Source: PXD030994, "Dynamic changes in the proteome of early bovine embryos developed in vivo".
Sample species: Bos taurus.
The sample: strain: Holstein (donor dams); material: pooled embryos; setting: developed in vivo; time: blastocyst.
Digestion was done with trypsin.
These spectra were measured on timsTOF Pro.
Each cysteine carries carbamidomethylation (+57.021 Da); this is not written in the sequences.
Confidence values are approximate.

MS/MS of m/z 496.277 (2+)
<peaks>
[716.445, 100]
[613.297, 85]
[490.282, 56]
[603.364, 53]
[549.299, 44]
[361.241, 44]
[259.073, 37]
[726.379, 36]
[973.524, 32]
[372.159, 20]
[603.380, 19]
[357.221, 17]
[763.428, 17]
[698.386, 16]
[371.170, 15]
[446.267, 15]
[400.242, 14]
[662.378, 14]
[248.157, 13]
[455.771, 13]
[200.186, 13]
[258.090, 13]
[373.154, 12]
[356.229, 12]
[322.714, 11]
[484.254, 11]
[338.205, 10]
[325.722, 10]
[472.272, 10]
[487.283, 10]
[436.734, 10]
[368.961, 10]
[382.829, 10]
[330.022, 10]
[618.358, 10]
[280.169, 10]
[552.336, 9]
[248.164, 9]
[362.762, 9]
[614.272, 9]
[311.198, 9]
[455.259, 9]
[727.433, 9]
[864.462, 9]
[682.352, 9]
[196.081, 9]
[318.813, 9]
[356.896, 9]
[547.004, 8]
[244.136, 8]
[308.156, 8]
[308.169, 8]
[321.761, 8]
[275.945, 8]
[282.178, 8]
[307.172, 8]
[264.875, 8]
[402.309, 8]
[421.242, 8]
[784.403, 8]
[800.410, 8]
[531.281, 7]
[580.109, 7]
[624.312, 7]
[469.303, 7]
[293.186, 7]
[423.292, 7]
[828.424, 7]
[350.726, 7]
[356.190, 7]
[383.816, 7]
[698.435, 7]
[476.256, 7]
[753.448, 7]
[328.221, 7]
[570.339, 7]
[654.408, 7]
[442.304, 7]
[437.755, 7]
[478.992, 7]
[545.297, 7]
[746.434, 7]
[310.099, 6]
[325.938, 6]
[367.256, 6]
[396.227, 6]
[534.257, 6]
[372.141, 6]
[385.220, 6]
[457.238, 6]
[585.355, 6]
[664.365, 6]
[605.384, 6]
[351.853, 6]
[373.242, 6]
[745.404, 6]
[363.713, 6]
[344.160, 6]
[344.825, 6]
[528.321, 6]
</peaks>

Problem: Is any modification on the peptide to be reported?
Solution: Yes, the following: oxidation on M2.

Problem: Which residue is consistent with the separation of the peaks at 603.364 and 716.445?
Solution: Subtraction gives 113.081, which matches the residue mass of leucine or isoleucine (L/I) (113.084).

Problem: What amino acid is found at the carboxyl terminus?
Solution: Lysine, written K.

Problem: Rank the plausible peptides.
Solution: QM(ox)LLELTK
Certainty: 99%

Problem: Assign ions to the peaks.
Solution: 248.157 = y2+; 258.090 = b2-H2O+; 259.073 = b2-NH3+; 293.186 = y5-H2O++; 361.241 = y3+; 371.170 = b3-H2O+; 372.159 = b3-NH3+; 472.272 = y4-H2O+; 484.254 = b4-H2O+; 490.282 = y4+; 585.355 = y5-H2O+; 603.364 = y5+; 613.297 = b5-H2O+; 614.272 = b5-NH3+; 698.435 = y6-H2O+; 716.445 = y6+; 726.379 = b6-H2O+